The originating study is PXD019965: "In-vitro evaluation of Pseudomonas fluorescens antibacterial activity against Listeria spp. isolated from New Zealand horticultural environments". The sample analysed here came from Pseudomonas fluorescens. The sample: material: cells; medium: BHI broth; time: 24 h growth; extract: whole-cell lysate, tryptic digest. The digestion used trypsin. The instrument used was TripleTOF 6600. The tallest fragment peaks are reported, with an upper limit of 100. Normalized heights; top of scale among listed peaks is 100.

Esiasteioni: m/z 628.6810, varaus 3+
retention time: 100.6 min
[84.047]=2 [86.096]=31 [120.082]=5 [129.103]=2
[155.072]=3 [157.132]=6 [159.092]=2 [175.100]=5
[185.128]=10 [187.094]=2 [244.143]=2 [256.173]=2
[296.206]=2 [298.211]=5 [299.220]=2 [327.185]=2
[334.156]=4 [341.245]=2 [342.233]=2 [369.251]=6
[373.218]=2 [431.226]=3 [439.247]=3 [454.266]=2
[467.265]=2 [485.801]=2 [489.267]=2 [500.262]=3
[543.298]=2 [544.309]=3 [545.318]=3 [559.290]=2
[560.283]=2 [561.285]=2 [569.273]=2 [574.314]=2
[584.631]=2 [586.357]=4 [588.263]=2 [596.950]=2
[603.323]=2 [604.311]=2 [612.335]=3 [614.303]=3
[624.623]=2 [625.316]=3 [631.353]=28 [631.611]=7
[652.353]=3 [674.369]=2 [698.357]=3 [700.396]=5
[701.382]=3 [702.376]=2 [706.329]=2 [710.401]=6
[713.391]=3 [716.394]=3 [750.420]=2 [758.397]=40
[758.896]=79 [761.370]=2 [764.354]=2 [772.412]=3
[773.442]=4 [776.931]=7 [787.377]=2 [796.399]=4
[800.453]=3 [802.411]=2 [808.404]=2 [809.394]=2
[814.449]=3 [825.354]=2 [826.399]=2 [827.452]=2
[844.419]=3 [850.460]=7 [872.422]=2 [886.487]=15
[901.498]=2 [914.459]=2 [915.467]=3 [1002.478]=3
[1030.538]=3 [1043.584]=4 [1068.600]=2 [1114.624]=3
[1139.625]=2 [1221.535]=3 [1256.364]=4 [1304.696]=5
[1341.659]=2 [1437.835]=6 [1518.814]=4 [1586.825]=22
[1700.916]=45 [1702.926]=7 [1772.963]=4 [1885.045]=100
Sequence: LALAPDFADRVLNALER, high
Mods: none
Chemical formula: C84H138N24O25
Backbone bonds with an ion: 6 of 16
Source protein: FAD dependent oxidoreductase (NCTC10038_00531, A0A1T2ZZD7)
Ion assignments:
86.096  Imm-L/I
120.082  Imm-F
157.132  a2
185.128  b2
298.211  b3
369.251  b4
543.298  y9^2
652.353  y11^2
758.397  y13^2
850.460  y15^2
914.459  b9
1139.625  y10-17
1586.825  y14